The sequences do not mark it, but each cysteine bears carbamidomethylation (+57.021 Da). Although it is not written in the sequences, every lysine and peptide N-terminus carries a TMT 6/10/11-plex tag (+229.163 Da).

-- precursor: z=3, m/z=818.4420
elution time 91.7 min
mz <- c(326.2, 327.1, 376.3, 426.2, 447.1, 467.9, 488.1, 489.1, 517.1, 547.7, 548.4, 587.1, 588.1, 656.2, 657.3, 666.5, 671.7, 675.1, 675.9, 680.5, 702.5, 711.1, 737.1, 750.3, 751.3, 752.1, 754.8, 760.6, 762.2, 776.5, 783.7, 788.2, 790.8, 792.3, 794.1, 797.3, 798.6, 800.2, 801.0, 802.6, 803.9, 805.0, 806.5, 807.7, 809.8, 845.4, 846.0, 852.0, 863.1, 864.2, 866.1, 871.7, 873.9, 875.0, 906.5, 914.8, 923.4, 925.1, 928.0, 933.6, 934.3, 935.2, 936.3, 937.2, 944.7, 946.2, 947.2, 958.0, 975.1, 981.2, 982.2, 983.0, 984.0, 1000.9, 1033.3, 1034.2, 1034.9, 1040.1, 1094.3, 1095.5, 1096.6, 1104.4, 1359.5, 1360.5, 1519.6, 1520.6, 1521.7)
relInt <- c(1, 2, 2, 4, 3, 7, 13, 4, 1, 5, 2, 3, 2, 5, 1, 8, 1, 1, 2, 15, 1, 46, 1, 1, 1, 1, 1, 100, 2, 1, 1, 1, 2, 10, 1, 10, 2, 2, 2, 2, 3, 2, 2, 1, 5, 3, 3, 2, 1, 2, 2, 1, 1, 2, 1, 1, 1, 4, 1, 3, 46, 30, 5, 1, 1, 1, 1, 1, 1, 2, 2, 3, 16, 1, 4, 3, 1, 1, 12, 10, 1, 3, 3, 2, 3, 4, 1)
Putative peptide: ESPIPIDIPSAAVPSYVPESR
Probability: 99%
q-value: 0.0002 | Protein match: Roquin-1 (Rc3h1, Q4VGL6) | Species: Mus musculus | Observed mass: 2452.304 Da | Order taken from the database: E1-I4, P5-D7, P9-A11, P14-Y16, P18-R21
Ion assignments: y4 (488.1) | y4 iso1 (489.1) | y5 (587.1) | b4 (656.2) | b4 iso1 (657.3) | b11-H2O(2+) (666.5) | y13(2+) (680.5) | b12(2+) (711.1) | b13(2+) (760.6) | y8 (934.3) | y8 iso1 (935.2) | b7 (981.2) | b17(2+) (984.0) | y9 (1033.3) | y9 iso1 (1034.2) | b8 (1094.3) | b8 iso1 (1095.5) | y10 (1104.4) | y13 (1359.5) | y13 iso1 (1360.5) | b13 (1519.6)

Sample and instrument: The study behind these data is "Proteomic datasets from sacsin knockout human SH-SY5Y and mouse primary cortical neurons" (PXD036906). This sample is of Mus musculus origin. The peptides come from proteins digested with trypsin. Peptide fragmentation: CID. Fragment masses are of low resolution, good to about 0.5 m/z.